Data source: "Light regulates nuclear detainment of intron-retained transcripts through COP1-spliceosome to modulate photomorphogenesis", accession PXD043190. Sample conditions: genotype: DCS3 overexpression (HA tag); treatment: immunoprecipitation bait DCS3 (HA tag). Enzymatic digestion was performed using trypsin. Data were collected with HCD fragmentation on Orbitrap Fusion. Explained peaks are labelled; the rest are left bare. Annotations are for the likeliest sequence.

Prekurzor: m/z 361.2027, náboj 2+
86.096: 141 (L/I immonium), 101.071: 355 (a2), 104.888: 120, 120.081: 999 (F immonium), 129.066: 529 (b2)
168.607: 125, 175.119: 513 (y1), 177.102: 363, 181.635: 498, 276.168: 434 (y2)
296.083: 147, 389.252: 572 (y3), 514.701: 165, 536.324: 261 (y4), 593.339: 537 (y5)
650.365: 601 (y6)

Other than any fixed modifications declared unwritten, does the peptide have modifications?
Nope.

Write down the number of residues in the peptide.
Residue count: 7.

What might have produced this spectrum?
AGGFLTR (prob. 0.99)

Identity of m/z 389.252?
Ion y3 is the peak at m/z 389.252: the last 3 residues (LTR), charge 1+.

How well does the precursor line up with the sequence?
With a calculated m/z of 361.2032, the error comes to -1.4 ppm.